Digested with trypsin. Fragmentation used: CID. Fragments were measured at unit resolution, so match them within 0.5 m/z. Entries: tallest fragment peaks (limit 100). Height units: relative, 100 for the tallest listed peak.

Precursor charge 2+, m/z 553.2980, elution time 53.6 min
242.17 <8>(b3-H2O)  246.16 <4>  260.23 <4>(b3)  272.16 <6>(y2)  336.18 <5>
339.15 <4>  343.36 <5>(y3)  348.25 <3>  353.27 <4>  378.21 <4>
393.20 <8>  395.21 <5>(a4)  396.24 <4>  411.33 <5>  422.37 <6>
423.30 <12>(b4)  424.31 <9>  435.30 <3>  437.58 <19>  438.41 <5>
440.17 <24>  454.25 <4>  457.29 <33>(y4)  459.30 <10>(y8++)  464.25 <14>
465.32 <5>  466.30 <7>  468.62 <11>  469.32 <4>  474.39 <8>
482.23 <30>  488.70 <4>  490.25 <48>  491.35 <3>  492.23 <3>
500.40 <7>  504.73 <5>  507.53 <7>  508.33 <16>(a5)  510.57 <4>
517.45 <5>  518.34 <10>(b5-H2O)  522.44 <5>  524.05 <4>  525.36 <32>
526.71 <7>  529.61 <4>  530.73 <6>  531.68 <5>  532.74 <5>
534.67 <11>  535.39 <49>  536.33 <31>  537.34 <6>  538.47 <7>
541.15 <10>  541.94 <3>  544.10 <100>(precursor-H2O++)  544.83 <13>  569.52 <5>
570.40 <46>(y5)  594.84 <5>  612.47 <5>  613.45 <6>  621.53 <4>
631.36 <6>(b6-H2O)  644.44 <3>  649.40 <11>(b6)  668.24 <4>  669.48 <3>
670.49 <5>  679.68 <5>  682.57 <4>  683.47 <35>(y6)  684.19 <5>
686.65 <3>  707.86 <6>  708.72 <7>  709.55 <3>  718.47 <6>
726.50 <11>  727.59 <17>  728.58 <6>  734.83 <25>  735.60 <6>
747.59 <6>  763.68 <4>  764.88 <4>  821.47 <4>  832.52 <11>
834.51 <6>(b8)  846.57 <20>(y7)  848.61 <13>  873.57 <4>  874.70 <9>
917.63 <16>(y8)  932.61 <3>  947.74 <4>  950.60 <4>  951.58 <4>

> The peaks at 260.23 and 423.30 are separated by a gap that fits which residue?
The gap is 163.07, which matches tyrosine (Y), residue mass 163.06.

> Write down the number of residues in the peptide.
Length: 10 residues.

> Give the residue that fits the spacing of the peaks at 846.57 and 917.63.
The residue matching the gap of 71.06 is alanine (A), residue mass 71.04.

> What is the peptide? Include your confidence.
STAYLINASR(+10.01)
Confidence in the match: near certain, 99%

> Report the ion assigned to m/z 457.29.
It is y4 at m/z 457.29: the last 4 residues (NASR), charge 1+.